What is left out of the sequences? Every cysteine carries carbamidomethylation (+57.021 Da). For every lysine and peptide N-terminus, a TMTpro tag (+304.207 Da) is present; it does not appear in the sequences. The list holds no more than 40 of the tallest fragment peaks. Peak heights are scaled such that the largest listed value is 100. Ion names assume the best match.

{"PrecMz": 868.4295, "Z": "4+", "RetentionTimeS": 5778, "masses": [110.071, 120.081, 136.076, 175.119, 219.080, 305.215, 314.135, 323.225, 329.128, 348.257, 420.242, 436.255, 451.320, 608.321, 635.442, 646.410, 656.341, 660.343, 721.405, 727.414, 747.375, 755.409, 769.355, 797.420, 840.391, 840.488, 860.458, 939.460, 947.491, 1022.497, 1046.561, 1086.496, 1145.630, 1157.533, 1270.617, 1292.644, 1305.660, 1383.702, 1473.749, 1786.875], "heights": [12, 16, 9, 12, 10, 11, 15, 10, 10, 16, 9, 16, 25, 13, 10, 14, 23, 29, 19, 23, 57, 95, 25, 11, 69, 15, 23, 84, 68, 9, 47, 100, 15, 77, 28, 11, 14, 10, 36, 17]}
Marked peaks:
| m/z | ion |
|---|---|
| 175.119 | y(1) |
| 660.343 | y(6) |
| 747.375 | y(7) |
| 860.458 | y(8) |
| 947.491 | y(9) |
| 1046.561 | y(10) |
| 1145.630 | y(11) |
| 1305.660 | y(12) |
| 1473.749 | y(14) |
| 1786.875 | y(17) |
| 436.255 | b(1) |
| 769.355 | b(4) |
| 840.391 | b(5) |
| 939.460 | b(6) |
| 1086.496 | b(7) |
| 1157.533 | b(8) |
| 1270.617 | b(9) |
| 1383.702 | b(10) |
| 1022.497 | b(7)-CH4SO |
| 219.080 | internal-M(ox)A |
| 314.135 | internal-TPD |
| 329.128 | internal-PAC |
| 305.215 | intact tag |
Call: MGM(ox)EAVM(ox)ALLEATPDTPACVVSLSGNQSVR (confidence 95%)
Elemental formula: C138[13C]7H245N37[15N]2O50S4
Monoisotopic mass: 3469.6886 Da
Precursor error: +0.1 ppm
Explained intensity: 70%
Bond coverage: 18 of 29
From protein: ATP-dependent 6-phosphofructokinase, liver type (Pfkl, P30835)
Observed mass: 3469.689 Da

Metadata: Taxon: Rattus norvegicus. Conditions of this sample: material: hippocampus; time: aged (70 weeks old at start); tmt mix: ethanol gavage and water gavage rats; fraction: 3. Peptides were produced with trypsin as the protease. These spectra were measured on Q Exactive HF.